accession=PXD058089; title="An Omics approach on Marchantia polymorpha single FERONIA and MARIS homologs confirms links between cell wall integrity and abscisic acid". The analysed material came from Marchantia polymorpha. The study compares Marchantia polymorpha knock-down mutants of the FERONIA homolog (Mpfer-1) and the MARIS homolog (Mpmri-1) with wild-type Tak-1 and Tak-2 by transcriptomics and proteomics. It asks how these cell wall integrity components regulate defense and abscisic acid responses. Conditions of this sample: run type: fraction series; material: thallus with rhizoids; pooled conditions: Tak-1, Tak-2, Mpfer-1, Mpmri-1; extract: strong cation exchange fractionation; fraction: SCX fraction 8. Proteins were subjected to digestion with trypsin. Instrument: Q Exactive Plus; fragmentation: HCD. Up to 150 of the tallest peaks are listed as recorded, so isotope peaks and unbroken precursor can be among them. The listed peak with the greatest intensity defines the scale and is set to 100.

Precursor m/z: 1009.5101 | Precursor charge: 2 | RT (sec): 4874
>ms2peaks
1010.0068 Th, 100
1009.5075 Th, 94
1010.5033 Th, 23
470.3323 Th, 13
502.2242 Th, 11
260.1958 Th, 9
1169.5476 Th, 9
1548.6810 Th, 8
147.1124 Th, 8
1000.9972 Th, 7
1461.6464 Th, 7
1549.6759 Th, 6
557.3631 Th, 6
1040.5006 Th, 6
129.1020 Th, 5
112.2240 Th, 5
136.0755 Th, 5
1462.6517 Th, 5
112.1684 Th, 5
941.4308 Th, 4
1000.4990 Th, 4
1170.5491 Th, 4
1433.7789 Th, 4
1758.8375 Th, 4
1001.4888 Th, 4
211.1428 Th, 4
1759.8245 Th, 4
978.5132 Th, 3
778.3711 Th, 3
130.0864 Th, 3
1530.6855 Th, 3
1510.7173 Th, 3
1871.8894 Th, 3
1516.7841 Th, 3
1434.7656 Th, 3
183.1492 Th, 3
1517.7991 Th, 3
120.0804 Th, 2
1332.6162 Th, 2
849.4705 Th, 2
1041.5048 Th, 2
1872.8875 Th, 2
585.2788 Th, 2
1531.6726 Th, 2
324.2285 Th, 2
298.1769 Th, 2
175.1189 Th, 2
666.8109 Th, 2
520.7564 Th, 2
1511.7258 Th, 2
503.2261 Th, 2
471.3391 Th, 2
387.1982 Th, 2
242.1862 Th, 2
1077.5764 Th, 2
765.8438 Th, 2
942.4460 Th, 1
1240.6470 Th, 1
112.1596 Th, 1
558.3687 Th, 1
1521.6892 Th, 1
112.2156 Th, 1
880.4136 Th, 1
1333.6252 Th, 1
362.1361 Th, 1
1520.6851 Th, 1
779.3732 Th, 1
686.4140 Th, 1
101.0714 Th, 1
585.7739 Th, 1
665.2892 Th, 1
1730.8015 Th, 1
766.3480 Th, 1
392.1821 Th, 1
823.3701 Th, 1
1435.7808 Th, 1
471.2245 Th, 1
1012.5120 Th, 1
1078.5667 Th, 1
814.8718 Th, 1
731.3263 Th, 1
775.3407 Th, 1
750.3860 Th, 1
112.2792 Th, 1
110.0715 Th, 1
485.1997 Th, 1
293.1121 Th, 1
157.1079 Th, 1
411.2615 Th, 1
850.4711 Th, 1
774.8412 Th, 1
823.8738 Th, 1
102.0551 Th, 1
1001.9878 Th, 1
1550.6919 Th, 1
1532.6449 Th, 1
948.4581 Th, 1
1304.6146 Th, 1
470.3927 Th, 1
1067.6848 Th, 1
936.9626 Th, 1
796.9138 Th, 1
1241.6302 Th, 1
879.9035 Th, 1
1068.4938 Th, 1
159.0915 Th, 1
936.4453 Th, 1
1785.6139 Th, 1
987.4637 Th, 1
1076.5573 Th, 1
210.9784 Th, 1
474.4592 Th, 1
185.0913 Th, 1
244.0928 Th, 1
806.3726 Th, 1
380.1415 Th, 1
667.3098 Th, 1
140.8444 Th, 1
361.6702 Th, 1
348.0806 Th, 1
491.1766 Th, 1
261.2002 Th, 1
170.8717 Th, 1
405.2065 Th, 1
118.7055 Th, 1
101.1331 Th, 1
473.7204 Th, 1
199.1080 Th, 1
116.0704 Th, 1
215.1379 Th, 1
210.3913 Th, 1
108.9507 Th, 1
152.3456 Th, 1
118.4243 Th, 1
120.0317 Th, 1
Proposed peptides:
1. RTEDYIYVEYESPLLK - very high
Mods: none
Precursor mass error: +0.6 ppm
Share of listed intensity explained: 85%
Cleavages seen: 13 of 15
Measured neutral mass: 2017.006 Da
Residues the ladder does not order: R1-E3
What each peak is:
- 102.0551: Imm-E
- 129.1020: y1-H2O
- 130.0864: y1-NH3
- 136.0755: Imm-Y
- 147.1124: y1
- 183.1492: int PL-CO
- 185.0913: int SP
- 211.1428: int PL
- 242.1862: y2-H2O
- 260.1958: y2
- 261.2002: y2 iso1
- 293.1121: int EY
- 298.1769: int SPL
- 324.2285: int PLL
- 362.1361: int YES-H2O
- 380.1415: int YES
- 387.1982: b3
- 392.1821: int DYI
- 411.2615: int SPLL
- 470.3323: y4
- 471.3391: y4 iso1
- 485.1997: b4-NH3
- 502.2242: b4
- 503.2261: b4 iso1
- 520.7564: b8²⁺
- 557.3631: y5
- 558.3687: y5 iso1
- 585.2788: b9²⁺
- 665.2892: b5
- 666.8109: b10²⁺
- 667.3098: b10²⁺ iso1
- 686.4140: y6
- 731.3263: b11²⁺
- 750.3860: y12-NH3²⁺
- 765.8438: b12-H2O²⁺
- 766.3480: b12-H2O²⁺ iso1
- 774.8412: b12²⁺
- 775.3407: b12²⁺ iso1
- 778.3711: b6
- 779.3732: b6 iso1
- 814.8718: b13-NH3²⁺
- 823.3701: b13²⁺
- 823.8738: b13²⁺ iso1
- 849.4705: y7
- 850.4711: y7 iso1
- 879.9035: b14²⁺
- 936.4453: b15²⁺
- 941.4308: b7
- 978.5132: y8
- 1000.4990: precursor-H2O²⁺
- 1000.9972: precursor-NH3²⁺
- 1009.5075: precursor²⁺
- 1010.0068: precursor²⁺ iso1
- 1010.5033: precursor²⁺ iso2
- 1012.5120: a8
- 1040.5006: b8
- 1041.5048: b8 iso1
- 1077.5764: y9
- 1169.5476: b9
- 1170.5491: b9 iso1
- 1240.6470: y10
- 1304.6146: a10
- 1332.6162: b10
- 1333.6252: b10 iso1
- 1461.6464: b11
- 1462.6517: b11 iso1
- 1516.7841: y12
- 1517.7991: y12 iso1
- 1520.6851: a12
- 1521.6892: a12 iso1
- 1530.6855: b12-H2O
- 1548.6810: b12
- 1549.6759: b12 iso1
- 1550.6919: b12 iso2
- 1758.8375: b14
- 1871.8894: b15
- 1872.8875: b15 iso1